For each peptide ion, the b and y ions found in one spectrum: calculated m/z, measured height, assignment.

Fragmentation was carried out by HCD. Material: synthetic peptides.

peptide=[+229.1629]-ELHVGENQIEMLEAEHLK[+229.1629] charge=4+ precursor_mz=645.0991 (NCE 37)
(305.182 45) [b3++];
(313.713 29) [y3++];
(354.716 12) [b4++];
(359.213 12) [b1];
(376.276 100) [y1];
(383.226 11) [b5++];
(413.753 9) [y5++];
(447.748 22) [b6++];
(472.297 51) [b2];
(478.274 9) [y6++];
(489.360 69) [y2];
(504.769 33) [b7++];
(534.816 12) [y7++];
(568.799 37) [b8++];
(600.336 13) [y8++];
(609.356 58) [b3];
(625.341 14) [b9++];
(626.419 35) [y3];
(664.858 20) [y9++];
(689.862 40) [b10++];
(708.424 12) [b4];
(721.400 19) [y10++];
(755.461 12) [y4];
(785.429 5) [y11++];
(826.498 18) [y5];
(955.541 22) [y6];
(1008.531 7) [b7];
(1068.625 11) [y7];
(1199.666 6) [y8];
(1328.708 7) [y9]

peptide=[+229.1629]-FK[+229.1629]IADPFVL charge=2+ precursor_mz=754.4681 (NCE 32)
(231.170 2) [y2];
(459.812 3) [b4++];
(475.292 3) [y4];
(517.326 100) [b5++];
(565.852 6) [b6++];
(566.352 3) [y8++];
(639.387 28) [b7++];
(688.921 20) [b8++];
(1033.645 4) [b5]

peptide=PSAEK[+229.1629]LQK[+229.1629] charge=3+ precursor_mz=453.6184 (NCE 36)
(185.092 15) [b2];
(256.129 4) [b3];
(371.718 12) [b5++];
(376.276 30) [y1];
(385.172 4) [b4];
(428.260 2) [b6++];
(487.842 26) [y4++];
(504.334 26) [y2];
(552.363 22) [y5++];
(587.882 49) [y6++];
(617.418 19) [y3];
(631.398 100) [y7++];
(742.430 1) [b5]

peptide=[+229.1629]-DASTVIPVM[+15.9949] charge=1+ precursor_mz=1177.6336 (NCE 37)
(166.053 5) [y1];
(265.122 4) [y2];
(345.197 12) [b1];
(362.174 7) [y3];
(416.234 11) [b2];
(503.266 24) [b3];
(604.314 100) [b4];
(703.382 83) [b5];
(816.466 28) [b6];
(913.519 1) [b7]

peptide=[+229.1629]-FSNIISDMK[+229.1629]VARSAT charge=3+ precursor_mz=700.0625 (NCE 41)
(120.066 6) [y1];
(191.103 2) [y2];
(377.239 36) [b1];
(434.236 8) [y4];
(464.271 24) [b2];
(481.303 5) [y7++];
(505.273 12) [y5];
(546.823 67) [y8++];
(578.314 100) [b3];
(604.341 17) [y6];
(647.853 7) [y10++];
(691.398 71) [b4];
(704.395 9) [y11++];
(747.923 20) [b9++];
(760.937 3) [y12++];
(797.457 7) [b10++];
(804.482 18) [b5];
(817.958 3) [y13++];
(832.976 6) [b11++];
(861.474 16) [y14++];
(891.514 6) [b6];
(961.599 4) [y7];
(1006.541 29) [b7];
(1092.640 9) [y8];
(1137.581 6) [b8];
(1207.667 4) [y9];
(1294.699 13) [y10];
(1407.783 9) [y11]

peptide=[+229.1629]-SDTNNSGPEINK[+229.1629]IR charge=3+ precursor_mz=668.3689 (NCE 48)
(175.119 79) [y1];
(288.203 15) [y2];
(317.202 32) [b1];
(323.234 2) [y3++];
(380.256 2) [y4++];
(432.229 100) [b2];
(436.798 8) [y5++];
(501.319 1) [y6++];
(533.277 24) [b3];
(549.845 5) [y7++];
(578.356 3) [y8++];
(621.872 1) [y9++];
(645.461 2) [y3];
(647.320 37) [b4];
(759.504 4) [y4];
(761.363 15) [b5];
(848.395 7) [b6];
(872.588 6) [y5];
(905.416 8) [b7];
(1001.630 2) [y6];
(1098.683 4) [y7];
(1131.512 2) [b9];
(1155.705 4) [y8];
(1242.737 2) [y9];
(1356.780 1) [y10]

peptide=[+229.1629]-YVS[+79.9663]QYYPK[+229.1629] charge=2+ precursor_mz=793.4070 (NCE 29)
(376.276 22) [y1];
(393.234 28) [b1];
(473.328 100) [y2];
(492.302 29) [b2];
(636.392 25) [y3];
(799.455 12) [y4];
(927.514 17) [y5];
(950.422 8) [b5]

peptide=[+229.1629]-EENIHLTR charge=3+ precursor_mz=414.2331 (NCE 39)
(175.119 41) [y1];
(263.658 28) [y4++];
(276.167 23) [y2];
(359.213 30) [b1];
(389.251 72) [y3];
(426.724 1) [b5++];
(488.255 67) [b2];
(526.310 43) [y4];
(602.298 100) [b3];
(639.394 4) [y5];
(715.382 13) [b4];
(753.437 1) [y6];
(882.479 2) [y7]

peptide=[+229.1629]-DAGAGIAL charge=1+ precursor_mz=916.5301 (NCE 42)
(132.102 1) [y1];
(203.139 2) [y2];
(345.197 100) [b1];
(416.234 28) [b2];
(473.256 47) [b3];
(544.293 38) [b4];
(601.314 55) [b5];
(714.398 5) [b6];
(785.435 1) [b7]

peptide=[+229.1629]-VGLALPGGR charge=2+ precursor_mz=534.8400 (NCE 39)
(175.119 73) [y1];
(232.140 8) [y2];
(289.162 5) [y3];
(329.239 66) [b1];
(386.215 56) [y4];
(386.260 29) [b2];
(570.381 100) [b4];
(683.465 61) [b5];
(740.441 57) [y8];
(837.540 4) [b7]

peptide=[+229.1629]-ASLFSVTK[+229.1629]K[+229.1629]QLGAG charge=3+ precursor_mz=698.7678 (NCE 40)
(147.076 3) [y2];
(301.207 86) [b1];
(388.239 100) [b2];
(501.323 87) [b3];
(580.382 7) [y7++];
(630.906 20) [y8++];
(646.903 20) [b8++];
(648.392 72) [b4];
(680.440 14) [y9++];
(723.956 25) [y10++];
(735.424 65) [b5];
(797.490 39) [y11++];
(802.498 41) [y6];
(825.531 7) [b9++];
(834.492 27) [b6];
(854.032 30) [y12++];
(889.561 4) [b10++];
(897.548 37) [y13++];
(935.540 18) [b7];
(1159.756 11) [y7];
(1260.804 14) [y8];
(1292.798 8) [b8];
(1359.872 6) [y9];
(1446.904 7) [y10]

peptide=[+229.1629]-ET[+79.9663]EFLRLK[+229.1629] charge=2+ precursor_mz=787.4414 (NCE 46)
(359.213 74) [b1];
(376.276 100) [y1];
(379.776 5) [y4++];
(453.310 12) [y5++];
(489.360 78) [y2];
(517.832 8) [y6++];
(645.461 13) [y3];
(758.545 9) [y4];
(905.613 19) [y5];
(1034.656 14) [y6]

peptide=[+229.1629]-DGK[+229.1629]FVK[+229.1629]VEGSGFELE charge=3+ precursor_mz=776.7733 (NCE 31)
(148.060 64) [y1];
(261.145 86) [y2];
(345.197 57) [b1];
(380.242 7) [b3++];
(453.776 7) [b4++];
(503.310 14) [b5++];
(681.939 29) [b6++];
(731.473 21) [b7++];
(738.330 7) [y7];
(795.995 36) [b8++];
(824.505 7) [b9++];
(868.021 7) [b10++];
(896.532 21) [b11++];
(970.066 36) [b12++];
(992.561 21) [y14++];
(1034.588 100) [b13++];
(1091.130 7) [b14++]

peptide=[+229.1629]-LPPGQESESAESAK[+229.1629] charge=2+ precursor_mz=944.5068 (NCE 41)
(343.254 100) [b1];
(376.276 48) [y1];
(440.307 12) [b2];
(447.313 28) [y2];
(534.345 53) [y3];
(663.387 28) [y4];
(722.440 2) [b5];
(724.857 16) [y12++];
(734.425 25) [y5];
(773.383 55) [y13++];
(821.457 41) [y6];
(950.499 14) [y7];
(1037.531 22) [y8];
(1166.574 9) [y9];
(1294.632 2) [y10];
(1351.654 10) [y11];
(1448.707 9) [y12];
(1545.759 8) [y13]